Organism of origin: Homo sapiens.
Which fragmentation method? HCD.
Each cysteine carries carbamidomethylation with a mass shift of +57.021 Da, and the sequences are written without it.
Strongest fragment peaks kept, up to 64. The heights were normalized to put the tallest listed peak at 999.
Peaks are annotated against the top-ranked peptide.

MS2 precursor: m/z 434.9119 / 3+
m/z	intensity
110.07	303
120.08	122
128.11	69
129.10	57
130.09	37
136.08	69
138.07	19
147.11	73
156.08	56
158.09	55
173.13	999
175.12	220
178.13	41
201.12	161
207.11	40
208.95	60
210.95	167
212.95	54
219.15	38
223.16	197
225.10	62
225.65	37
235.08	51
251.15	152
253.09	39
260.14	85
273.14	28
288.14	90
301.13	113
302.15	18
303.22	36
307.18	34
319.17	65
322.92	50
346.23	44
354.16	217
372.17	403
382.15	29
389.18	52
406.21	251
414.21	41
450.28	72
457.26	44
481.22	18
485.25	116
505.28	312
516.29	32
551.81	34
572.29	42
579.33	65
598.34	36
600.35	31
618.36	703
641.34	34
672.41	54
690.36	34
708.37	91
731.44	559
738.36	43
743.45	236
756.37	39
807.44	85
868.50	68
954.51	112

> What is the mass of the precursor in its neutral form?
It is 1301.714 Da, since (m/z − 1.00728) × 3 gives that value.

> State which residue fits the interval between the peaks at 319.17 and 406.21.
Peak-to-peak difference 87.04; matches serine (S), residue mass 87.03.

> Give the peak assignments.
175.12 y1, 319.17 y3, 406.21 y4, 505.28 y5, 618.36 y6, 731.44 y7, 868.50 y8, 516.29 y9++, 551.81 y10++, 201.12 b2, 572.29 b5, 158.09 y1-NH3, 302.15 y3-NH3, 389.18 y4-NH3, 600.35 y6-H2O, 173.13 a2, 223.16 int. HI-CO, 251.15 int. HI, 273.14 int. YH-CO, 301.13 int. YH, 372.17 int. AYH, 414.21 int. YHI, 485.25 int. LAYH, 110.07 imm. H, 136.08 imm. Y

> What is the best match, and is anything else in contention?
SLAYHIIVSGSR, 0.99

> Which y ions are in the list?
y1, y3, y4, y5, y6, y7, y8, y9 and y10.